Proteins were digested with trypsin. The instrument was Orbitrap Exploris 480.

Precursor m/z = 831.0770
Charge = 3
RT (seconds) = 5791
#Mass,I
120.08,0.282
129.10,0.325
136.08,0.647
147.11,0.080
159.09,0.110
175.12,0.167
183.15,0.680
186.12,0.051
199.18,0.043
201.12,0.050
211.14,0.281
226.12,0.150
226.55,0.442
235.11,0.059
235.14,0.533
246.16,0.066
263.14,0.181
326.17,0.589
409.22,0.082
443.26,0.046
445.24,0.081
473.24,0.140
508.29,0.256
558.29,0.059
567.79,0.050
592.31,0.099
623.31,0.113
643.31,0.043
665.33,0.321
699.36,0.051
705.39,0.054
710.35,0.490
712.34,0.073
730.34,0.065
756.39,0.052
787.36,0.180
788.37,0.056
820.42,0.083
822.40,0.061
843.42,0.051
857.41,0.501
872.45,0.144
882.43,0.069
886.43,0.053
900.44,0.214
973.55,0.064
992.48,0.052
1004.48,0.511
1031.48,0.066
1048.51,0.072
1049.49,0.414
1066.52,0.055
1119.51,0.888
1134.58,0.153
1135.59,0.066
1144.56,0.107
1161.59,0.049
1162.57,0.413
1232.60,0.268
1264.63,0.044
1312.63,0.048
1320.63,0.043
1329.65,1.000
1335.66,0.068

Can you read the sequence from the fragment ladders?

For the precursor at m/z 831.0770 in charge state 3+, the neutral mass is 2490.209 Da.

For the y series, read from the C-terminus and start from water plus a proton (19.018):
y1 175.12: +156.10 = R
y2 246.16: +71.04 = A
y3 409.22: +163.06 = Y
y4 508.29: +99.07 = V
y5 623.31: +115.02 = D
y6 710.35: +87.04 = S
y7 857.41: +147.06 = F
y8 1004.48: +147.07 = F
y9 1119.51: +115.03 = D
y10 1232.60: +113.09 = L/I
y11 1329.65: +97.05 = P
Last y ion to whole peptide (MH+): 1161.57 = a gap of unknown composition

b series, reading in from the N-terminus, initial value a proton (1.007):
b2 263.14: +262.13 = a gap that fits V + Y (order open)
b? 592.31: +329.17 = a gap of unknown composition
b? 705.39: +113.08 = L/I
b? 820.42: +115.03 = D
b? 992.48: +172.06 = a gap that fits D + G (order open)
b? 1049.49: +57.01 = G
b? 1162.57: +113.08 = L/I

What the steps support is <gap 262.13><gap 329.17>LD<gap 172.06>GLPLDFFSDVYAR; they leave the rest open. Read L as L or I.

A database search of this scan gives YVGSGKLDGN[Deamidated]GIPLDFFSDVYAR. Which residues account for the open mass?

YV weighs 262.132, for the gap of 262.13.
GSGK weighs 329.170, for the gap of 329.17.
GN[Deamidated] weighs 172.048, for the gap of 172.06.
Whole peptide: calculated 2490.207 Da, measured 2490.209.

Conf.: 98%
Annotation: 120.08: imm(F); 136.08: imm(Y); 175.12: y1; 183.15: internal IP-CO; 186.12: internal GK; 211.14: internal IP; 235.11: internal FS; 235.14: a2; 246.16: y2; 263.14: b2; 326.17: internal PLD; 409.22: y3; 473.24: internal PLDF; 508.29: y4; 592.31: b6; 623.31: y5; 665.33: y11²⁺; 705.39: b7; 710.35: y6; 820.42: b8; 857.41: y7; 882.43: b17-H2O²⁺; 992.48: b10; 1004.48: y8; 1031.48: b11-H2O; 1049.49: b11; 1119.51: y9; 1134.58: a12; 1144.56: b12-H2O; 1162.57: b12; 1232.60: y10; 1312.63: y11-NH3; 1329.65: y11